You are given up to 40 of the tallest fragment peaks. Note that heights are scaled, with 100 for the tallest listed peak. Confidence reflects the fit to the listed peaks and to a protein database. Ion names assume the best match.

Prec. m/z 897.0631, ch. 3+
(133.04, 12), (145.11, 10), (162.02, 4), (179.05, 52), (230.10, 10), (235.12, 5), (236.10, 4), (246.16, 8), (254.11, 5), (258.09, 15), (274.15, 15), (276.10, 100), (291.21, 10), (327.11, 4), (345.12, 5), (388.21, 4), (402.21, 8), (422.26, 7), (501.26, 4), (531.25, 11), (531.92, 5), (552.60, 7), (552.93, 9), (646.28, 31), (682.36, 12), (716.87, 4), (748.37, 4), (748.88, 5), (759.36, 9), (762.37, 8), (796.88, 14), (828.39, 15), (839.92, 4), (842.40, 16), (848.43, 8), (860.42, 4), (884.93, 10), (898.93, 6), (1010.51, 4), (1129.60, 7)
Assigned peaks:
133.04 imm C(cam)
145.11 whole tag
179.05 y1
235.12 internal-PH
246.16 a1
258.09 y2-H2O
274.15 b1
276.10 y2
327.11 internal-PC(cam)S-H2O
345.12 internal-PC(cam)S
402.21 b2
531.25 b3
646.28 b4
682.36 b10^2
759.36 b5
762.37 b11^2
842.40 b12^2
860.42 b6
898.93 b13^2
1129.60 b8
Possible sequences:
1. (itraq4)-EQEDLTLRPHC(cam)C(cam)LPC(cam)SC(cam)LPC(cam) (99%)
PTMs: an iTRAQ 4-plex tag on the N-terminus, carbamidomethylation on C11, carbamidomethylation on C12, carbamidomethylation on C15, carbamidomethylation on C17 and carbamidomethylation on C20 | Molecular formula: C106[13C]3H177N32[15N]O36S5 | Calculated monoisotopic mass: 2688.1709 Da | Share of listed intensity explained: 71% | Bonds covered: 13 of 19 | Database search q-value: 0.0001 | Observed mass: 2688.167 Da

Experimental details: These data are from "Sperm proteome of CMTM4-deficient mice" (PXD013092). Sample source (organism): Mus musculus. Sample conditions: material: sperm; itraq mix: Cmtm4 knockout and wild type. The proteins had been digested by trypsin. For these measurements the instrument was Q Exactive.